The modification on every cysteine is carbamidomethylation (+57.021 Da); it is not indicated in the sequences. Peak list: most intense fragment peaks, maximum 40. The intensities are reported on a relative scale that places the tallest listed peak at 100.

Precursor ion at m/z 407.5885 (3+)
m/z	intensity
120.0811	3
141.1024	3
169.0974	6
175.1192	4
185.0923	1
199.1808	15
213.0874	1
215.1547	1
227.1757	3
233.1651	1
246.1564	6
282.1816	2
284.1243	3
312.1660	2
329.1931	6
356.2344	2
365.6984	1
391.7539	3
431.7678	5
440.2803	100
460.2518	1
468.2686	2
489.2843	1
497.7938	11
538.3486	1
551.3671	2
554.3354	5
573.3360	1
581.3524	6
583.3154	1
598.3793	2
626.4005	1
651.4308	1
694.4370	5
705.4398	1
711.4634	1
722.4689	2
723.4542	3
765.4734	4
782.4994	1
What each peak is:
y1 +R 175.1192
y3 +PG 329.1931
y5 +LR 598.3793
y6 +I 711.4634
y6²⁺ 356.2344
y7 +A 782.4994
y7²⁺ 391.7539
y8²⁺ +P 440.2803
y9²⁺ +D 497.7938
y10²⁺ +I 554.3354
b2 +II 227.1757
y3-NH3 312.1660
y4-NH3 468.2686
y5-NH3 581.3524
y6-NH3 694.4370
y7-NH3 765.4734
y8-NH3²⁺ 431.7678
y9-NH3²⁺ 489.2843
a2 199.1808
int. PA-CO 141.1024
int. PA 169.0974
int. DP-CO 185.0923
int. DP 213.0874
int. PAI 282.1816
int. DPA 284.1243
int. PAILR 551.3671
Peptide: IIDPAILRPGR
Match probability: 30%
Lower-ranked matches: LLDPALLRPGR, probability 30%; ILDPALLRPGR, probability 30%; LIDPALLRPGR, probability 5%
Neutral mass: 1219.744 Da

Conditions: Organism of origin: Homo sapiens. The technique used to fragment the peptides was HCD.